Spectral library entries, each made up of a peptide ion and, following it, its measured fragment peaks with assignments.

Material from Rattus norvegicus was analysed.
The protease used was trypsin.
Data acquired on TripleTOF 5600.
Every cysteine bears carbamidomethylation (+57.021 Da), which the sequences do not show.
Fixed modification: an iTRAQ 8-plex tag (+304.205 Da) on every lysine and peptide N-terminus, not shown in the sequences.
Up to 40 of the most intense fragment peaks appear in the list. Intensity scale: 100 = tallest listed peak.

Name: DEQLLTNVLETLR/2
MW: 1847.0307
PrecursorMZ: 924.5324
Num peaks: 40
136.078 58
143.113 42
175.120 48 y1
187.153 42
201.180 100
203.182 48
213.094 39
216.113 42
253.085 48
304.221 38
315.171 39
325.155 42
342.219 38
353.203 39
365.202 39
374.170 32
400.253 51
405.237 38
418.293 49
420.237 97 b1
428.277 42
441.263 36
451.314 58
468.231 32
517.354 38
527.216 32
533.321 39
549.274 51 b2
620.373 29
677.341 88 b3
711.298 60
734.424 39
873.435 34
903.510 43 b5
945.544 29 y8
984.529 29
1031.522 32
1118.596 39 b7
1171.688 58 y10
1299.735 32
ID confidence: confident